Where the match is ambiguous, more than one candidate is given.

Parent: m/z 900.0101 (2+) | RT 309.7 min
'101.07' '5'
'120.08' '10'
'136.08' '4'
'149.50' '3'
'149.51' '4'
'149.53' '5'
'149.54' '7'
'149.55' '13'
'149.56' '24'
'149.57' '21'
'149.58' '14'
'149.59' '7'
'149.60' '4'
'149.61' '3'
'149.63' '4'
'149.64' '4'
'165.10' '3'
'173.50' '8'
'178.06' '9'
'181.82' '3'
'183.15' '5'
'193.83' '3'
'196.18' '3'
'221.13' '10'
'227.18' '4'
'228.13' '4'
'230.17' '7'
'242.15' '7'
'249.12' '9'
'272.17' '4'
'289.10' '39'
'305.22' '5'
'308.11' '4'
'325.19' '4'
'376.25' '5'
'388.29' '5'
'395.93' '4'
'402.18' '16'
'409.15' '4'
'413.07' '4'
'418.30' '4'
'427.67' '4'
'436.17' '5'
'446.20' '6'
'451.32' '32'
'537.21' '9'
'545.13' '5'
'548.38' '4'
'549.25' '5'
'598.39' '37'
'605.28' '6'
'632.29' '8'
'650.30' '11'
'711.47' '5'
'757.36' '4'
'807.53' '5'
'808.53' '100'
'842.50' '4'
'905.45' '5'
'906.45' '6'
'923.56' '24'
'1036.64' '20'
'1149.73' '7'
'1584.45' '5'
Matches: {"TFC(cam)QLILDPIFK(tmtpro)": "confident"}
PTMs: carbamidomethylation on C3 and a TMTpro tag on K12; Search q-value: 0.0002; Species: Mus musculus; Observed mass: 1798.006 Da; Order not fixed by the main ion series: T1-F2
What each peak is: 451.32 is y1, 598.39 is y2, 711.47 is y3, 808.53 is y4, 923.56 is y5, 1036.64 is y6, 1149.73 is y7, 249.12 is b2, 409.15 is b3, 537.21 is b4, 650.30 is b5, 632.29 is b5-H2O, 221.13 is a2, 227.18 is internal LI, 242.15 is internal QL, 289.10 is internal C(cam)Q, 308.11 is internal FC(cam), 402.18 is internal C(cam)QL, 436.17 is internal FC(cam)Q, 549.25 is internal FC(cam)QL, 101.07 is imm(Q), 120.08 is imm(F), 305.22 is whole tag

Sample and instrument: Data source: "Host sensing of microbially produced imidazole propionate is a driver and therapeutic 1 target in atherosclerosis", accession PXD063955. Derived from Mus musculus. enzyme=trypsin. The measurements used Orbitrap Fusion as the mass spectrometer and HCD for fragmentation.